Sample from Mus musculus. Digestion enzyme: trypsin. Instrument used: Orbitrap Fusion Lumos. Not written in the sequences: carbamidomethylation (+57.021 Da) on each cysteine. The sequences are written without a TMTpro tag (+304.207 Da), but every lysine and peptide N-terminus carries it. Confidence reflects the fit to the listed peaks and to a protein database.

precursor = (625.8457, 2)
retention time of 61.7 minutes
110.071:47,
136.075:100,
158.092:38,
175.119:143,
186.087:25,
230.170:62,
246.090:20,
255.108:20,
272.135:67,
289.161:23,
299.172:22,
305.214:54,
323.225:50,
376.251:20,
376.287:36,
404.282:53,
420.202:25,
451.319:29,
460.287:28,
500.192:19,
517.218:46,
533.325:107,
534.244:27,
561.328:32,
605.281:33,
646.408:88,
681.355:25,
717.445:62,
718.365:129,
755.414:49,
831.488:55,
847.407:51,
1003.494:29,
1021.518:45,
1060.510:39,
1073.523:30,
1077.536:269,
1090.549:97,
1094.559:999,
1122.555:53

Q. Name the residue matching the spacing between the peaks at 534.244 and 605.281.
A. Subtraction gives 71.037, which matches the residue mass of alanine (A) (71.037).

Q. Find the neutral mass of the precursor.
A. The value is 1249.677 Da, the product of (m/z − 1.00728) and 2.

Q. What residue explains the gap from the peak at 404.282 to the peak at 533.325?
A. The difference is 129.043, which corresponds to glutamate (E), residue mass 129.043.

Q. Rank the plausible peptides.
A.
1. VELANMNR (confident)

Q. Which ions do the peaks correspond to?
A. 158.092 is y1-17, 175.119 is y1, 272.135 is y2-17, 289.161 is y2, 299.172 is internal-LAN, 305.214 is tag ion, 376.287 is a1, 404.282 is b1, 420.202 is y3, 517.218 is y4-17, 533.325 is b2, 534.244 is y4, 605.281 is y5, 646.408 is b3, 717.445 is b4, 718.365 is y6, 831.488 is b5, 847.407 is y7

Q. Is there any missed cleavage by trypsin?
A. None.

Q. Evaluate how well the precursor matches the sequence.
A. The deviation from the calculated m/z of 625.8459 is -0.4 ppm.